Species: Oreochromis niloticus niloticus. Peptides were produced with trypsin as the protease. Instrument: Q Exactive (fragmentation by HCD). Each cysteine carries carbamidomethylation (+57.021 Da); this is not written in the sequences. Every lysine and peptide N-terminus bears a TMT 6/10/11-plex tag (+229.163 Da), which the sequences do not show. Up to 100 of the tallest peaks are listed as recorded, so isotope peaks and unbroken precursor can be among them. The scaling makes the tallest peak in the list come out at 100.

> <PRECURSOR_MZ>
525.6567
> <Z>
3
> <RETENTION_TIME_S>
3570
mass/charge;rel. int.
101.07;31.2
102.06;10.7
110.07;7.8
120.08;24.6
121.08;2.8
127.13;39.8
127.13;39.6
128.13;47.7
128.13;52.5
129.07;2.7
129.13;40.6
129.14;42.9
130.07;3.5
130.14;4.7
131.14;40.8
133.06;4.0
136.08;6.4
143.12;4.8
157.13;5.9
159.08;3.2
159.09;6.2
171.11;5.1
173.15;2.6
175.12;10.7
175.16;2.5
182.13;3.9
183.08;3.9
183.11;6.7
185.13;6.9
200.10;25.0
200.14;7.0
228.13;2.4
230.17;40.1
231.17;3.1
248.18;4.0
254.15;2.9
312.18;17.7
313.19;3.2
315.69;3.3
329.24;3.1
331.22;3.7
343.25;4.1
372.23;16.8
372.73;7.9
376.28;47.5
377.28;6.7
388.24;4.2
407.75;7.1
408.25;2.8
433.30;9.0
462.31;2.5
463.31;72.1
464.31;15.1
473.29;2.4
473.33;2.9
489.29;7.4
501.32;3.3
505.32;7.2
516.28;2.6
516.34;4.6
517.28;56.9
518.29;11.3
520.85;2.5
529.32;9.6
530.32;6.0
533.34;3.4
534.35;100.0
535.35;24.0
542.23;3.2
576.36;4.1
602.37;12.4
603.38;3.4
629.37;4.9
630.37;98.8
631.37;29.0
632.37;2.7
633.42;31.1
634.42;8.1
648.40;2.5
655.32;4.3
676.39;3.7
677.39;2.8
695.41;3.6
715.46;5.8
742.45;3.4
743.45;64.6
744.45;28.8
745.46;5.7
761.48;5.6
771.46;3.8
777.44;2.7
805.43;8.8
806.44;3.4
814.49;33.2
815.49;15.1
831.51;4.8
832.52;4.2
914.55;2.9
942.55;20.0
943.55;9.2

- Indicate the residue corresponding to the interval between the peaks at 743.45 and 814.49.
  Gap: 71.04 | Match: alanine (A) | Residue mass: 71.04

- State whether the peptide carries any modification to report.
  No modifications to list.

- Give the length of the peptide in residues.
  The peptide is 11 residues long.

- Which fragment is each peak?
  534.35  y3
630.37  b4
463.31  y2
743.45  b5
517.28  b3
128.13  tag reporter
128.13  tag reporter
376.28  y1
129.14  tag reporter
131.14  tag reporter
129.13  tag reporter
230.17  tag ion
127.13  tag reporter
127.13  tag reporter
814.49  b6
101.07  Imm-Q
633.42  y4
631.37  b4 isotope
744.45  b5 isotope
200.10  internal AQ
535.35  y3 isotope
942.55  b7
815.49  b6 isotope
464.31  y2 isotope
602.37  a4
518.29  b3 isotope
102.06  Imm-E
943.55  b7 isotope
634.42  y4 isotope
489.29  a3
200.14  internal QV-CO
185.13  internal LA
377.28  y1 isotope
157.13  internal LA-CO
715.46  a5
745.46  b5 2nd isotope
761.48  y5
171.11  internal VA
143.12  internal VA-CO
130.14  tag reporter
516.34  y3-H2O
388.24  b2
331.22  b1
603.38  a4 isotope
159.08  internal AS
313.19  internal LAQ
231.17  tag ion isotope
914.55  a7
228.13  internal QV

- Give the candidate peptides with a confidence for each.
  TGEILAQVASK (99%)